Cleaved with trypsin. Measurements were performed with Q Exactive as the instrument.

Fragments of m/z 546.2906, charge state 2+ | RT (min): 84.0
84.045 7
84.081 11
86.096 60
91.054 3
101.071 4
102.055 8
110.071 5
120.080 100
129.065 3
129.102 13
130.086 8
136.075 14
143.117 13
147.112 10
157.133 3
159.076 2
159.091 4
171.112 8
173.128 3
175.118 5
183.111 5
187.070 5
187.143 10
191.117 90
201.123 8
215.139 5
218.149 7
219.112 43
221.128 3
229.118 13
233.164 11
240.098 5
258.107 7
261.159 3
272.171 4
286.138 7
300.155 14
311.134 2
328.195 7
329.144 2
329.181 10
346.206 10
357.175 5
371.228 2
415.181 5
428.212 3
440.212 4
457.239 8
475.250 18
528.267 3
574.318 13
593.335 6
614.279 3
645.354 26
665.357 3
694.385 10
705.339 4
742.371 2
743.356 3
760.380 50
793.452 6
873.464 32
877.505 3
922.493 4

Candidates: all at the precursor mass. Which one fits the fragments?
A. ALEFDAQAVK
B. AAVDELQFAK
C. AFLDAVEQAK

Which one? C, AFLDAVEQAK.

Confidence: confident
Annotation:
120.080,F immonium
191.117,a2
86.096,L/I immonium
760.380,y7
219.112,b2
873.464,y8
645.354,y6
475.250,y4
300.155,int LDA
574.318,y5
143.117,int AV-CO
229.118,int LD
129.102,y1-H2O
84.081,K-NH3 immonium
233.164,int FL-CO
346.206,y3
147.112,y1
329.181,y3-NH3
457.239,y4-H2O
171.112,int AV
201.123,y2-NH3
130.086,y1-NH3
102.055,E immonium
328.195,y3-H2O
286.138,int DAV
84.045,E-H2O immonium
218.149,y2
258.107,int EQ
240.098,int EQ-H2O
415.181,int DAVE
187.070,int DA
357.175,int VEQ
101.071,Q immonium
428.212,int AVEQ
261.159,int FL
743.356,y7-NH3
159.076,int DA-CO
311.134,int EQA-H2O
329.144,int EQA
742.371,y7-H2O